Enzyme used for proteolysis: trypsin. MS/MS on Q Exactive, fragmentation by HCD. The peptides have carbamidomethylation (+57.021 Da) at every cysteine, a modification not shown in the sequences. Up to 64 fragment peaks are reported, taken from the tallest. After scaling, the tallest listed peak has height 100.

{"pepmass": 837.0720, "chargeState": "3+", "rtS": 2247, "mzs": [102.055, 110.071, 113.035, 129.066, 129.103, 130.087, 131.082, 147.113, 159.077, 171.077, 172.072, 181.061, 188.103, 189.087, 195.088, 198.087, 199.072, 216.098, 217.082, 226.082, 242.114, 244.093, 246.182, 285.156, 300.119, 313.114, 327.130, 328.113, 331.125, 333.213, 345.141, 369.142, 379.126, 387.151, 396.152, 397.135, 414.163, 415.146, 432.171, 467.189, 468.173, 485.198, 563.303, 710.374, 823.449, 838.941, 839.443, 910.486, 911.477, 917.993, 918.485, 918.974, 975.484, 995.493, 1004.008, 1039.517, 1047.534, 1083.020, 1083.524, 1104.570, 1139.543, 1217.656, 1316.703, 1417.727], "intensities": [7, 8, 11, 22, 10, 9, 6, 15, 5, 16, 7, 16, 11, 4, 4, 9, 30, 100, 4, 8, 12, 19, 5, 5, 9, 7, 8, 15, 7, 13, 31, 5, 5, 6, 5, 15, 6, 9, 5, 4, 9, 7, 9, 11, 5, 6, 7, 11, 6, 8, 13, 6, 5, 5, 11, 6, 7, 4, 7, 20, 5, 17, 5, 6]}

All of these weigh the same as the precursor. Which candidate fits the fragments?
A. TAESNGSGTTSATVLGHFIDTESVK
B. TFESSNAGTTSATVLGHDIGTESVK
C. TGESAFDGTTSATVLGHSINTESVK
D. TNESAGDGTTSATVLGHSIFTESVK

D, namely TNESAGDGTTSATVLGHSIFTESVK. The number of matched b and y ions is 6 for A, 4 for B, 5 for C and 20 for D.

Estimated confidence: firm, 99%
Peak assignments:
147.113	y1
246.182	y2
333.213	y3
563.303	y5
710.374	y6
823.449	y7
910.486	y8
1047.534	y9
1104.570	y10
1217.656	y11
1316.703	y12
838.941	y16²⁺
917.993	y18²⁺
975.484	y19²⁺
1004.008	y20²⁺
1039.517	y21²⁺
1083.020	y22²⁺
216.098	b2
345.141	b3
432.171	b4
129.103	y1-H2O
130.087	y1-NH3
995.493	y20-NH3²⁺
198.087	b2-H2O
199.072	b2-NH3
327.130	b3-H2O
328.113	b3-NH3
414.163	b4-H2O
415.146	b4-NH3
485.198	b5-H2O
188.103	a2
129.066	AG internal
131.082	SA-CO internal
159.077	SA internal
171.077	TS-H2O internal
189.087	TS internal
195.088	GH internal
217.082	ES internal
226.082	NE-H2O internal
244.093	NE internal
313.114	NES-H2O internal
331.125	NES internal
102.055	immonium E
110.071	immonium H
839.443	y16²⁺ iso1
1083.524	y22²⁺ iso1